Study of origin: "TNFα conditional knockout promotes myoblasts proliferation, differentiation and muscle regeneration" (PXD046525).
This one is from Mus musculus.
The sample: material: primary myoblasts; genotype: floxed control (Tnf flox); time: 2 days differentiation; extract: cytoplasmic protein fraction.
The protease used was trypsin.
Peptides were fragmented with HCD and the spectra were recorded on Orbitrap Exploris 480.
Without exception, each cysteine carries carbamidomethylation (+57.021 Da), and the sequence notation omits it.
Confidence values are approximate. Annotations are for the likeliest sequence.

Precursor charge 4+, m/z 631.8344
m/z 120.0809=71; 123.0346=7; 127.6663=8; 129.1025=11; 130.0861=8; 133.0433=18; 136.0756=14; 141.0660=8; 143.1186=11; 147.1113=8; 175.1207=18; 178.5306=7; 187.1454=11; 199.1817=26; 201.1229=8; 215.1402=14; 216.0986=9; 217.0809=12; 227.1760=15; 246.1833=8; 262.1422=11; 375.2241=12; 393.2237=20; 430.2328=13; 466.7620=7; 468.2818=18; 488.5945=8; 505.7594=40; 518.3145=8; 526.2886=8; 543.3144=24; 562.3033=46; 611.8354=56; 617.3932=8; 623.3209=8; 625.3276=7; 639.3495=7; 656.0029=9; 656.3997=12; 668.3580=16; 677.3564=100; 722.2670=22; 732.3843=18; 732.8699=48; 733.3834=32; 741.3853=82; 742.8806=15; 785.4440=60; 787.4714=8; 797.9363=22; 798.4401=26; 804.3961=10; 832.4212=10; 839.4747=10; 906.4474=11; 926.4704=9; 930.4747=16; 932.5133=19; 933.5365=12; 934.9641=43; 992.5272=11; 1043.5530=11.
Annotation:
175.1207,y1
468.2818,y3
505.7594,y8 2+
562.3033,y9 2+
611.8354,y10 2+
677.3564,y11 2+
741.3853,y12 2+
797.9363,y13 2+
906.4474,y15 2+
934.9641,y16 2+
215.1402,b2
430.2328,b4
543.3144,b5
656.3997,b6
930.4747,b9
1043.5530,b10
668.3580,y11-H2O 2+
732.3843,y12-H2O 2+
732.8699,y12-NH3 2+
526.2886,b5-NH3
187.1454,a2
199.1817,internal IL-CO
216.0986,internal TN
227.1760,internal IL
133.0433,C(cam) immonium
798.4401,y13 2+ isotope
Possible sequences:
1) LTTNILGGCIQMVLGQIEDHRR (prob. 0.99)
Mods: only the fixed ones
Formula: C106H182N34O33S2
Calculated mass: 2523.3050 Da
Error: +1.4 ppm
Share of listed intensity explained: 59%
Taxon: Mus musculus
Measured neutral mass: 2523.308 Da